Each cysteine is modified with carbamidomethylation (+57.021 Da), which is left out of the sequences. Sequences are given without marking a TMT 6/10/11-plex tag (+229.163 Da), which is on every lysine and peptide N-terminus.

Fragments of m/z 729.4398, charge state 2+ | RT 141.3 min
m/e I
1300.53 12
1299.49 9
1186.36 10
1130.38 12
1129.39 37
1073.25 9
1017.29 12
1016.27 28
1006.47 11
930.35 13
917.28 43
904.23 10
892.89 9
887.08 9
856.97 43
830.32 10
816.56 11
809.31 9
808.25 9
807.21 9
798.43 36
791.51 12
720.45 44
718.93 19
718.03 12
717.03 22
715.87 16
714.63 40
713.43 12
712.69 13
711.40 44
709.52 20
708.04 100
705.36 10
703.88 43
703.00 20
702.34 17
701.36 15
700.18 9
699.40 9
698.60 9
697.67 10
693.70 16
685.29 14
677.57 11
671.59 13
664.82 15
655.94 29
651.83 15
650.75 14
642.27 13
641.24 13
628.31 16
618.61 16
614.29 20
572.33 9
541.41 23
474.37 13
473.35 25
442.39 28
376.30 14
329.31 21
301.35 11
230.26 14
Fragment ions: 702.34 is y6 | 830.32 is y8 +GA | 917.28 is y9 +S | 1129.39 is y11 +LV | 329.31 is b1 +V | 442.39 is b2 +L | 541.41 is b3 +V | 628.31 is b4 +S | 685.29 is b5 +G | 301.35 is a1 | 720.45 is parent-H2O^2 | 1130.38 is y11 13C
Putative IDs:
1) VLVSGASMVLPR	0.99
Modifications: only the fixed ones | Monoisotopic mass: 1456.8639 Da | Error: +0.8 ppm | Matched intensity: 23% | Observed mass: 1456.865 Da

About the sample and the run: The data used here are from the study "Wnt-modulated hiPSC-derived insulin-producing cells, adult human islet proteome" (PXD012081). The sample under study is from Homo sapiens. Recorded for this sample: run type: fraction series; material: hiPSC-derived pancreatic endocrine cells and adult pancreatic islets (mixed in TMT pool); extract: basic pH reversed-phase peptide fraction. The protein sample was treated with trypsin for digestion. The spectra come from Orbitrap Fusion, and fragmentation was by CID. Low-resolution MS/MS; allow 0.5 m/z on fragment masses.